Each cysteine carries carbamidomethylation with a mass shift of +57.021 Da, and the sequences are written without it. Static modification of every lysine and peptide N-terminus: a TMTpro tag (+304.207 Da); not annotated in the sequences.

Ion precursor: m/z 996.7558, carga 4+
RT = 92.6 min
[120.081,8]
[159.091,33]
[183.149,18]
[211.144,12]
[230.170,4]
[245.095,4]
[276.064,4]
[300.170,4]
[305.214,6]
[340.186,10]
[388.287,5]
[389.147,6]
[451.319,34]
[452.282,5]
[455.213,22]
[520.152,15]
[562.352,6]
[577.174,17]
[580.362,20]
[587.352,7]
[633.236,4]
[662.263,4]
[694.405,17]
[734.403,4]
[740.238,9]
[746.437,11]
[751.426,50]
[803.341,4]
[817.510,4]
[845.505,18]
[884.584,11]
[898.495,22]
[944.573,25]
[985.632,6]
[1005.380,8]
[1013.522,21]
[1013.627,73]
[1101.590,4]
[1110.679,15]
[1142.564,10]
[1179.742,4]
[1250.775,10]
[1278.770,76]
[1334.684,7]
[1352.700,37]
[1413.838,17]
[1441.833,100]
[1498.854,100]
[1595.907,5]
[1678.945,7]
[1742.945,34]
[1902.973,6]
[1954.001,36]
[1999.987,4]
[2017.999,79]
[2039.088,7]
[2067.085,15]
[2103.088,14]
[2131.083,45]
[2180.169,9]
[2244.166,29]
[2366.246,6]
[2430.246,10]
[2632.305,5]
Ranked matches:
- FKEPPAYGPM(ox)CDILWSDPLEDFGNEK (prob. 0.99)
Mods: oxidation on M10
Formula: C163[13C]21H274N34[15N]6O53S2
Precursor mass error: -0.1 ppm
Share of listed intensity explained: 89%
Backbone bonds with an ion: 22 of 25
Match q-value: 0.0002
From protein: Protein phosphatase 3 catalytic subunit alpha (Ppp3ca, P63329)
Taxon: Rattus norvegicus
Explained peaks: 120.081 = Imm-F | 159.091 = Imm-W | 183.149 = int PL-CO | 211.144 = int PL | 245.095 = int PM(ox) | 276.064 = int CD | 300.170 = int LW | 305.214 = intact tag | 340.186 = int PLE | 389.147 = int CDI | 451.319 = y(1) | 452.282 = b(1) | 455.213 = int DPLE | 520.152 = int PM(ox)CD | 562.352 = y(2)-H2O | 580.362 = y(2) | 633.236 = int PM(ox)CDI | 694.405 = y(3) | 734.403 = y(4)-NH3 | 751.426 = y(4) | 884.584 = b(2) | 898.495 = y(5) | 985.632 = a(3) | 1013.522 = y(6) | 1013.627 = b(3) | 1110.679 = b(4) | 1142.564 = y(7) | 1250.775 = a(6) | 1278.770 = b(6) | 1334.684 = y(9)-H2O | 1352.700 = y(9) | 1413.838 = a(7) | 1441.833 = b(7) | 1498.854 = b(8) | 1595.907 = b(9) | 1678.945 = b(10)-CH4SO | 1742.945 = b(10) | 1902.973 = b(11) | 1954.001 = b(12)-CH4SO | 1999.987 = b(12)-H2O | 2017.999 = b(12) | 2067.085 = b(13)-CH4SO | 2103.088 = a(13) | 2131.083 = b(13) | 2180.169 = b(14)-CH4SO | 2244.166 = b(14) | 2366.246 = b(15)-CH4SO | 2430.246 = b(15) | 2632.305 = b(17)

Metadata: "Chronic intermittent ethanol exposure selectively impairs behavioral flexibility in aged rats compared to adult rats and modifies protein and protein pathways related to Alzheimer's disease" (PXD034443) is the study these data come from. The sample derives from Rattus norvegicus. Recorded for this sample: material: hippocampus; time: aged (70 weeks old at start); tmt mix: ethanol gavage and water gavage rats; fraction: 17. The enzyme used for digestion was trypsin. The data come from Q Exactive HF.